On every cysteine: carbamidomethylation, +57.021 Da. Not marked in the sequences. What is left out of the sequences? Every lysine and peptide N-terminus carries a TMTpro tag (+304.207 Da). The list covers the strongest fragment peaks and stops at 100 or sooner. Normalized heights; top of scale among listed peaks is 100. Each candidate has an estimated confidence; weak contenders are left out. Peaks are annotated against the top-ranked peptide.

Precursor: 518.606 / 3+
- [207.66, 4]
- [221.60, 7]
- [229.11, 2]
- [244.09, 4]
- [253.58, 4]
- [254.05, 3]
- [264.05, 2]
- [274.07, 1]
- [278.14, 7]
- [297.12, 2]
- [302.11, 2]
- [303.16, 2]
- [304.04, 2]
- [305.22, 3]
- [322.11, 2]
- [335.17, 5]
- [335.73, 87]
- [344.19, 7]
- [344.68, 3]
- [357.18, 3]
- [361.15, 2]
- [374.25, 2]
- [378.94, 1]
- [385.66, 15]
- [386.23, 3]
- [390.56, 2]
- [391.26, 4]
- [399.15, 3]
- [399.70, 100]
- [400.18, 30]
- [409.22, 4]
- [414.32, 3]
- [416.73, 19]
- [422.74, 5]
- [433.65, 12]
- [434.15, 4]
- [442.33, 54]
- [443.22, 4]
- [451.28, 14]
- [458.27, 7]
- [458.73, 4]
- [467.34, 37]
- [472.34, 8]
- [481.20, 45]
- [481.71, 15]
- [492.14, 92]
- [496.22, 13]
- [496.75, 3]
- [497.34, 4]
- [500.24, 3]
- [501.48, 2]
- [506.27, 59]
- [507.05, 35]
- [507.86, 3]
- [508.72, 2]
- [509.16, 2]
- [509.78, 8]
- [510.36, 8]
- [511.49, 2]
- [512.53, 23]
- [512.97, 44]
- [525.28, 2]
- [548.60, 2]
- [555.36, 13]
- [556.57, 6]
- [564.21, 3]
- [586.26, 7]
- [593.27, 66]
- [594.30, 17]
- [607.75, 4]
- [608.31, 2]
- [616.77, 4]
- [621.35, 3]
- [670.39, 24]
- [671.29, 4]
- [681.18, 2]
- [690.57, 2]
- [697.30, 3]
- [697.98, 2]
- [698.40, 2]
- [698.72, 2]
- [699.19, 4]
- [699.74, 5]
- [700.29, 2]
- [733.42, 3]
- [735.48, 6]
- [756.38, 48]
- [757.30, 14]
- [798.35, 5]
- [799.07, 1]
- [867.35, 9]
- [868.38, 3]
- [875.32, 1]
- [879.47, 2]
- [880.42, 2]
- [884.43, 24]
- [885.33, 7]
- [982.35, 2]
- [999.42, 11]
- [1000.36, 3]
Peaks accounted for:
- y5^2, 297.12
- y2, 322.11
- b3^2, 335.73
- y3-18, 391.26
- b4^2, 399.70
- y3, 409.22
- a1, 414.32
- y7-18^2, 433.65
- b1, 442.33
- b1 isotope, 443.22
- b5-18^2, 472.34
- b5^2, 481.20
- y8^2, 500.24
- y4, 506.27
- prec-18^3, 512.97
- b2, 555.36
- y5, 593.27
- y5 isotope, 594.30
- b3, 670.39
- b3 isotope, 671.29
- y6, 756.38
- y6 isotope, 757.30
- b4, 798.35
- y7-17, 867.35
- y7-17 isotope, 868.38
- y7, 884.43
- y7 isotope, 885.33
- y8, 999.42
- y8 isotope, 1000.36
Peptide call: HLDQYSPSFR
How sure: 0.99
Modifications: only the fixed ones | Molecular formula: C64[13C]7H105N17[15N]2O20 | Calculated mass: 1552.7959 Da | Matched intensity: 58% | Cleavages seen: 8 of 9 | From protein: Secreted protein (KY5_3471c, A0A291Q9W5) | Measured neutral mass: 1552.796 Da

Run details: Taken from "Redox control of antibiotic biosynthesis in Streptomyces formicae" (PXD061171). Species: Streptomyces formicae. Recorded for this sample: material: whole-cell biomass; medium: SFM agar; time: 5 days growth. Cleavage enzyme: trypsin. Instrument: Orbitrap Eclipse, CID. Fragment m/z values are accurate only to about 0.5.